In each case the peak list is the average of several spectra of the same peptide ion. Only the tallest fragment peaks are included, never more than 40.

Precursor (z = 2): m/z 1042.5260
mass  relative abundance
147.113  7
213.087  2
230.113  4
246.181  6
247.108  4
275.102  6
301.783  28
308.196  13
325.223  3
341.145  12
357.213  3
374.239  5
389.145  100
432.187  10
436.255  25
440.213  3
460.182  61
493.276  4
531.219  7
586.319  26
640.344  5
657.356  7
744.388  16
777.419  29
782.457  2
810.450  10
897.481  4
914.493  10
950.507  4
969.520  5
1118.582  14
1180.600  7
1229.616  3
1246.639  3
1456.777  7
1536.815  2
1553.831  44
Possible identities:
  E[Glu->pyro-Glu]YNAAPPLQGFGISAPDQVK (0.99)
From protein: Tryptophan synthase alpha chain (trpA, P0A877)
Protein's organism: Escherichia coli
Fragment annotation:
147.113  y1
213.087  int. PD
246.181  y2
247.108  a2
275.102  b2
308.196  int. PPL
341.145  int. PDQ
357.213  y3-NH3
374.239  y3
389.145  b3
432.187  a4
436.255  int. PPLQ
440.213  int. PDQV
460.182  b4
493.276  int. PPLQG
531.219  b5
586.319  y5
640.344  int. PPLQGF
657.356  y6
744.388  y7
777.419  y15(2+)
914.493  y9
1118.582  y11
1229.616  y12-NH3
1246.639  y12
1456.777  y14
1536.815  y15-NH3
1553.831  y15

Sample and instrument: Taxonomy: Escherichia coli. Fragmentation was done with HCD.